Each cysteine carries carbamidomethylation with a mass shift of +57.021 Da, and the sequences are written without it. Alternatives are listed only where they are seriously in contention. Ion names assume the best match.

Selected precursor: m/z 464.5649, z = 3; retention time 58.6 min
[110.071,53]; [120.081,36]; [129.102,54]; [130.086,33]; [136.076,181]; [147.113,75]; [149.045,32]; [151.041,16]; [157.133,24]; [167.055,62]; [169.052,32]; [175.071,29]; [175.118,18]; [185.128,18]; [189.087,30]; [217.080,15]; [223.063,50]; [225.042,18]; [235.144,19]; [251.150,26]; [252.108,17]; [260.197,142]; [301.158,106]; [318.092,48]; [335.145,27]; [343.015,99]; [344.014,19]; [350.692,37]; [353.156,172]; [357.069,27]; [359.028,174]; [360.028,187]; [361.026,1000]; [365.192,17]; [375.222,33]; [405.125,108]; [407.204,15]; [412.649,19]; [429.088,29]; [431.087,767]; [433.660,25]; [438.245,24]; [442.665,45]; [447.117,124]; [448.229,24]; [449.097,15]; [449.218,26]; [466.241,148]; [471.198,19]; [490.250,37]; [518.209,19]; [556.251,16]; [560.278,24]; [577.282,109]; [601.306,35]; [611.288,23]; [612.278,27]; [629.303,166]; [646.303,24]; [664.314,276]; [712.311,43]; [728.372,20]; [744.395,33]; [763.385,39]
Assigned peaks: 110.071 = Imm-H, 129.102 = y1-H2O, 130.086 = y1-NH3, 136.076 = Imm-Y, 147.113 = y1, 260.197 = y2, 318.092 = internal SDD, 335.145 = b3-H2O, 353.156 = b3, 365.192 = internal NHI, 375.222 = y3, 405.125 = internal SSDD, 438.245 = a4, 448.229 = b4-H2O, 449.218 = b4-NH3, 466.241 = b4, 490.250 = y4, 577.282 = y5, 601.306 = a5, 611.288 = b5-H2O, 612.278 = b5-NH3, 629.303 = b5, 646.303 = y6-H2O, 664.314 = y6, 728.372 = b6, 763.385 = y7
Shortlist:
  TNHIYVSSDDIK	99%
Theoretical neutral mass: 1390.6729 Da
Precursor mass error: +0.0 ppm
Bond coverage: 9 of 11
Taxon: Homo sapiens
Observed mass: 1390.673 Da

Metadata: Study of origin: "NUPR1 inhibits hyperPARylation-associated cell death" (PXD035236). Sample source (organism): Homo sapiens. Conditions of this sample: strain: MiaPaCa-2; material: cell lysate immunoprecipitate; genotype: Flag-NUPR1 overexpression; treatment: glucose starvation; time: 24 h; extract: anti-Flag immunoprecipitation. Proteins were cut into peptides with trypsin. Acquisition details: instrument Q Exactive Plus, fragmentation HCD.